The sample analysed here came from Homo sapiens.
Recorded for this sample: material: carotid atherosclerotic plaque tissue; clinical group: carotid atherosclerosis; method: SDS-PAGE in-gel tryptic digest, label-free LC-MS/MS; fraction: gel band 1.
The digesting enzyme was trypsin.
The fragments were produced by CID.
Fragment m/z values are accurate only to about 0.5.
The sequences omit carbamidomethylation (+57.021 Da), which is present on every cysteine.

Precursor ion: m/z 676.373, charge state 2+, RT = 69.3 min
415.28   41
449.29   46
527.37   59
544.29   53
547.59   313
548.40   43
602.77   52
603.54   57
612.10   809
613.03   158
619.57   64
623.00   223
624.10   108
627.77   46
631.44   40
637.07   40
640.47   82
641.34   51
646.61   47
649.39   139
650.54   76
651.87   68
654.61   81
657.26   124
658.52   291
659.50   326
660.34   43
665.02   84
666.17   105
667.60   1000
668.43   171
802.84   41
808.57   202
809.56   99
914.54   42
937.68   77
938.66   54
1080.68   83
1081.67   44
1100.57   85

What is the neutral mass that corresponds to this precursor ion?
1350.731 Da, where the mass equals 2 times (m/z − 1.00728).

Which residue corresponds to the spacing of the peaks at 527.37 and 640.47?
The residue matching the gap of 113.10 is leucine or isoleucine (L/I), residue mass 113.08.

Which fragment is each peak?
527.37 [y5]; 640.47 [y6 +I]; 808.57 [y8 +PA]; 937.68 [y9 +E]; 547.59 [y10^2 +R]; 612.10 [y11^2 +E]; 415.28 [b3 +EER]; 544.29 [b4 +E]; 641.34 [b5 +P]; 1080.68 [b10]; 667.60 [precursor-H2O^2]; 809.56 [y8+i]; 938.66 [y9+i]; 1081.67 [b10+i]

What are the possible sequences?
EEREPAIALAPR
Conf.: secure

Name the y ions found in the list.
y5, y6, y8, y9, y10 and y11.

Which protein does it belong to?
Fibronectin type III domain-containing protein 1 (FNDC1, Q4ZHG4), residues 1222 to 1233.

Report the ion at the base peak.
You are looking at precursor-H2O^2 at m/z 667.60, which corresponds to the whole peptide after loss of water.

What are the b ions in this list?
b3, b4, b5 and b10.